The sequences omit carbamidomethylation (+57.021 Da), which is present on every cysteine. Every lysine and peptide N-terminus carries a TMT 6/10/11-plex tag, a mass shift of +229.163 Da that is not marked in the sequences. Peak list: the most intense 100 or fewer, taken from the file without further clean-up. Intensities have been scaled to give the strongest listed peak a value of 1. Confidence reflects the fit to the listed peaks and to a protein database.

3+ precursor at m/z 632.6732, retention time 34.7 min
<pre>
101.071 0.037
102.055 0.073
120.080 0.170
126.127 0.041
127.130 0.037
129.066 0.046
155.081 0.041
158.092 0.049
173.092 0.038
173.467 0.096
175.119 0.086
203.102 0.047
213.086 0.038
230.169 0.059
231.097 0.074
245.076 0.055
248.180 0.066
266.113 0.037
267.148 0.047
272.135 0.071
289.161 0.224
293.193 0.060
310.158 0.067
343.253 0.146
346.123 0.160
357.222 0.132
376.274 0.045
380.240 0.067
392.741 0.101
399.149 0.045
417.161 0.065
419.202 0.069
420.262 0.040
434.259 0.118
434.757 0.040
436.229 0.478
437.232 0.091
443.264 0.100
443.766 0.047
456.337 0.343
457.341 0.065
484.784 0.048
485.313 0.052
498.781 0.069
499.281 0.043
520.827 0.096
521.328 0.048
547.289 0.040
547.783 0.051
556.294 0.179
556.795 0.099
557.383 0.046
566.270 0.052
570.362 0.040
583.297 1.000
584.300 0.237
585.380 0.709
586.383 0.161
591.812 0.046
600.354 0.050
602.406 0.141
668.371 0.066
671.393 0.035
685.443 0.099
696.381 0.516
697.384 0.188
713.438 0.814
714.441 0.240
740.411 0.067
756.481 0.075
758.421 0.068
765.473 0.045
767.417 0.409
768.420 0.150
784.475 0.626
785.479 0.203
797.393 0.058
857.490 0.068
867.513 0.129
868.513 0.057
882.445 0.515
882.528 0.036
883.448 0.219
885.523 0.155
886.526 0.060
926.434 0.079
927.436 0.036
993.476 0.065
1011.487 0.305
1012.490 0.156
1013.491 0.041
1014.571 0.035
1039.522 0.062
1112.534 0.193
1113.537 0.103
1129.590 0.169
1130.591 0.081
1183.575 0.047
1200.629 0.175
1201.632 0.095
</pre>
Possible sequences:
#1 LLEQATEDALFFGGR, probability 0.99
PTMs: only the fixed ones
Precursor error: -0.7 ppm
Share of listed intensity explained: 79%
Bond coverage: 13 of 14
Protein: DnaJ homologue subfamily C member 28 conserved domain-containing protein (CTHT_0001110, G0RYZ4)
Position in protein: 88-102
Protein's organism: Chaetomium thermophilum
Identified fragments: 101.071: immonium Q, 102.055: immonium E, 120.080: immonium F, 126.127: tag reporter, 127.130: tag reporter, 155.081: internal AT-H2O, 158.092: y1-NH3, 173.092: internal AT, 175.119: y1, 203.102: internal TE-CO, 213.086: internal TE-H2O, 230.169: tag ion, 231.097: internal TE, 245.076: internal ED, 272.135: y3-NH3, 289.161: y3, 343.253: b1, 346.123: internal TED, 417.161: internal ATED, 419.202: y4-NH3, 436.229: y4, 437.232: y4 13C, 456.337: b2, 457.341: b2 13C, 557.383: a3, 566.270: y5-NH3, 583.297: y5, 584.300: y5 13C, 585.380: b3, 586.383: b3 13C, 685.443: a4, 696.381: y6, 697.384: y6 13C, 713.438: b4, 714.441: b4 13C, 756.481: a5, 767.417: y7, 768.420: y7 13C, 784.475: b5, 785.479: b5 13C, 867.513: b6-H2O, 868.513: b6-H2O 13C, 882.445: y8, 883.448: y8 13C, 885.523: b6, 886.526: b6 13C, 993.476: y9-H2O, 1011.487: y9, 1012.490: y9 13C, 1013.491: y9 13C2, 1014.571: b7, 1112.534: y10, 1113.537: y10 13C, 1129.590: b8, 1130.591: b8 13C, 1183.575: y11, 1200.629: b9, 1201.632: b9 13C

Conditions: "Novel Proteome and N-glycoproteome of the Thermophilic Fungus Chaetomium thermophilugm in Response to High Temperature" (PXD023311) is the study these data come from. Sampled organism(s): Thermochaetoides thermophila. Sample conditions: strain: CGMCC 3.17990; material: mycelium; medium: CCM medium; time: 3 days growth; temperature: 30, 50 and 55 °C mixed in one TMT set; fraction: 18. Digestion enzyme: trypsin. Tandem mass spectra were obtained on Q Exactive Plus by means of HCD fragmentation.